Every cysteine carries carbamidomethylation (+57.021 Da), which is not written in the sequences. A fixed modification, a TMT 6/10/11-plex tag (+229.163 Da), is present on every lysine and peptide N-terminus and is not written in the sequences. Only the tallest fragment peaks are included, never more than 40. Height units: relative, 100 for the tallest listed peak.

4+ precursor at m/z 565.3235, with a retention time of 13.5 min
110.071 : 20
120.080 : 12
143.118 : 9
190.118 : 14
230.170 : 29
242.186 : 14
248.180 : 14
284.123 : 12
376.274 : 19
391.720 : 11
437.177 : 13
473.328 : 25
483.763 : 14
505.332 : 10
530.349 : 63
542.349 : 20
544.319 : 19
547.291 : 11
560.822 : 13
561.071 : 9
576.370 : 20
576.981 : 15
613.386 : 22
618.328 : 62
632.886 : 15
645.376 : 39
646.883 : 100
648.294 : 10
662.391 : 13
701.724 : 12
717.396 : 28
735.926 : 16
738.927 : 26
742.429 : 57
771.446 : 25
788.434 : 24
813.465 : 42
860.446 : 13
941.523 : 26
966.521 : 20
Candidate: ETSAVAFKPSHN[Deamidated]GPK
Confidence: almost certain
Precursor error: -1.2 ppm; Explained intensity: 73%; Cleavages seen: 11 of 14; Protein: Heat shock protein 70-like protein (CTHT_0015230, G0S1X9); Location: 61-75; Protein's organism: Chaetomium thermophilum; Observed mass: 2257.265 Da; Residues whose order the peaks leave open: E1-S3, P9-S10
Peak labels:
* 110.071 = immonium H
* 120.080 = immonium F
* 230.170 = intact tag
* 376.274 = y1
* 391.720 = y5 2+
* 437.177 = internal-PSHN[Deamidated]
* 473.328 = y2
* 483.763 = y7 2+
* 505.332 = internal-FK
* 530.349 = y3
* 542.349 = internal-KPS
* 547.291 = b3
* 560.822 = precursor-H2O 4+
* 561.071 = precursor-NH3 4+
* 576.370 = internal-AFK
* 576.981 = b12 3+
* 618.328 = b4
* 645.376 = y4
* 646.883 = b8 2+
* 662.391 = y8 2+
* 717.396 = b5
* 735.926 = y9 2+
* 738.927 = b10 2+
* 771.446 = y10 2+
* 788.434 = b6
* 941.523 = y14-H2O 2+
* 966.521 = y7

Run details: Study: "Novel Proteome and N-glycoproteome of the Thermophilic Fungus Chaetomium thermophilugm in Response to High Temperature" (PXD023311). Source organism: Thermochaetoides thermophila. The digesting enzyme was trypsin. These are HCD spectra acquired on Q Exactive Plus.